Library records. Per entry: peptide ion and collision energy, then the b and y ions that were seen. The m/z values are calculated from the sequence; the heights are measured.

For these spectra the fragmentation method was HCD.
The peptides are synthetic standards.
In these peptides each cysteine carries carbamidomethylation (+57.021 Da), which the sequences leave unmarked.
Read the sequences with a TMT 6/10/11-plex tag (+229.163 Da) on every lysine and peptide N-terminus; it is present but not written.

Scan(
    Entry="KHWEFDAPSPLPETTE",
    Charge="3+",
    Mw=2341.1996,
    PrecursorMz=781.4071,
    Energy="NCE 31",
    mz=[148.060, 249.108, 350.156, 455.787, 520.308, 576.251, 587.428, 593.842, 651.356, 686.874, 724.487, 735.401, 778.917, 786.388, 827.443, 883.985, 910.566, 997.033, 1039.609, 1047.557, 1301.704, 1372.741],
    int=[7, 17, 12, 2, 7, 64, 3, 6, 55, 65, 2, 15, 62, 4, 13, 100, 2, 8, 2, 1, 3, 5],
    label=["y1", "y2", "y3", "b3++", "b4++", "y5", "b1", "b5++", "b6++", "b7++", "b2", "b8++", "b9++", "y7", "b10++", "b11++", "b3", "b13++", "b4", "b14++", "b6", "b7"]
)

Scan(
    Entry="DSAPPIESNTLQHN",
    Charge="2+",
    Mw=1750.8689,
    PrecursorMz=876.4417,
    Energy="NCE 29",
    mz=[133.061, 270.120, 345.197, 398.178, 432.229, 503.266, 511.262, 600.319, 612.310, 625.312, 697.372, 726.353, 810.456, 813.385, 939.498, 942.428, 1026.531, 1140.573, 1152.564, 1241.621, 1249.617, 1320.654, 1354.705, 1407.686, 1482.764],
    int=[2, 100, 23, 14, 27, 95, 8, 21, 35, 4, 1, 3, 35, 7, 32, 3, 9, 11, 3, 15, 14, 1, 14, 1, 19],
    label=["y1", "y2", "b1", "y3", "b2", "b3", "y4", "b4", "y5", "y11++", "b5", "y6", "b6", "y7", "b7", "y8", "b8", "b9", "y10", "b10", "y11", "y12", "b11", "y13", "b12"]
)

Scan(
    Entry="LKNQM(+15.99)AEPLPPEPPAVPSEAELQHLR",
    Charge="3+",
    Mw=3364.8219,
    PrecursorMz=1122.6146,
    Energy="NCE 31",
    mz=[175.119, 425.262, 471.810, 545.328, 553.320, 580.847, 590.309, 639.844, 645.368, 666.405, 693.894, 700.512, 723.889, 750.436, 772.415, 798.963, 866.484, 885.463, 912.010, 933.989, 942.614, 995.527, 1039.057, 1082.559, 1089.649, 1094.116, 1160.686, 1179.612, 1278.680, 1289.729, 1349.717, 1350.720, 1386.781, 1446.770, 1499.866, 1543.823, 1672.865, 1769.918, 1823.014, 1866.971],
    int=[2, 1, 1, 3, 1, 4, 6, 1, 37, 3, 18, 2, 1, 63, 45, 5, 3, 1, 11, 100, 2, 1, 2, 2, 1, 2, 2, 34, 3, 15, 2, 1, 2, 6, 30, 18, 1, 5, 3, 6],
    label=["y1", "y3", "b4++", "b5++", "y4", "b6++", "y10++", "y11++", "b7++", "y5", "b8++", "b2", "y13++", "b9++", "y14++", "b10++", "y7", "y16++", "b12++", "y17++", "b4", "y8", "y19++", "y9", "b5", "b16++", "b6", "y10", "y11", "b7", "y12", "b21++", "b8", "y13", "b9", "y14", "y15", "y16", "b12", "y17"]
)

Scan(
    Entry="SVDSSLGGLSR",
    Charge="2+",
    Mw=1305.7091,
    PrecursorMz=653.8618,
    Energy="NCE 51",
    mz=[175.119, 262.151, 317.202, 375.235, 416.271, 432.257, 489.278, 531.298, 602.362, 618.330, 689.394, 705.362, 776.426, 818.446, 875.467, 891.453, 932.489],
    int=[94, 16, 67, 3, 28, 6, 12, 100, 6, 41, 5, 54, 29, 7, 14, 2, 5],
    label=["y1", "y2", "b1", "y3", "b2", "y4", "y5", "b3", "y6", "b4", "y7", "b5", "y8", "b6", "b7", "y9", "b8"]
)

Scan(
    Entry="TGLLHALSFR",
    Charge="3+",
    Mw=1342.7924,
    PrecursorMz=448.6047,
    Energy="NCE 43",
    mz=[175.119, 322.187, 331.218, 365.703, 376.237, 388.239, 409.219, 411.755, 501.323, 522.303, 593.341, 614.407, 730.399, 843.484],
    int=[25, 9, 10, 5, 5, 70, 13, 2, 100, 25, 47, 43, 8, 1],
    label=["y1", "y2", "b1", "y6++", "b5++", "b2", "y3", "b6++", "b3", "y4", "y5", "b4", "y6", "y7"]
)

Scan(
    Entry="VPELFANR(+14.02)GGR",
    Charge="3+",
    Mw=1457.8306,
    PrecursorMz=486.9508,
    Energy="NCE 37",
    mz=[175.119, 230.143, 232.140, 289.162, 322.683, 329.239, 396.217, 426.291, 452.759, 517.281, 555.334, 565.807, 573.322, 585.845, 642.867, 644.359, 668.418, 791.427, 815.486, 886.524, 1000.567, 1130.607],
    int=[9, 2, 2, 13, 3, 46, 3, 1, 29, 5, 48, 100, 1, 1, 7, 3, 29, 1, 6, 2, 1, 2],
    label=["y1", "y4++", "y2", "y3", "y6++", "b1", "y7++", "b2", "y8++", "y9++", "b3", "y10++", "y5", "b8++", "b10++", "y6", "b4", "y7", "b5", "b6", "b7", "y10"]
)

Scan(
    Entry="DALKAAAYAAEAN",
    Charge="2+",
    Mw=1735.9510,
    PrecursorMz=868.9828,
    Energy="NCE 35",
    mz=[133.061, 204.098, 333.140, 345.197, 404.178, 416.234, 514.829, 529.318, 550.347, 631.879, 667.398, 702.916, 767.438, 802.956, 886.576, 957.613, 1028.651, 1099.688, 1262.751, 1333.788, 1404.825],
    int=[15, 11, 2, 16, 2, 8, 46, 8, 81, 91, 100, 67, 74, 20, 5, 4, 6, 6, 4, 3, 1],
    label=["y1", "y2", "y3", "b1", "y4", "b2", "b6++", "b3", "b7++", "b8++", "b9++", "b10++", "b11++", "b12++", "b4", "b5", "b6", "b7", "b8", "b9", "b10"]
)

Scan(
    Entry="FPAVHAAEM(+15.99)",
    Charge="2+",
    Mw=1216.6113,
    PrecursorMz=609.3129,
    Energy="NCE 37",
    mz=[166.053, 295.096, 366.133, 377.239, 391.232, 426.750, 462.269, 474.291, 526.790, 545.328, 574.229, 644.397, 781.456, 852.493, 923.530],
    int=[8, 3, 2, 22, 54, 25, 12, 2, 4, 30, 2, 100, 8, 3, 1],
    label=["y1", "y2", "y3", "b1", "b5++", "b6++", "b7++", "b2", "b8++", "b3", "y5", "b4", "b5", "b6", "b7"]
)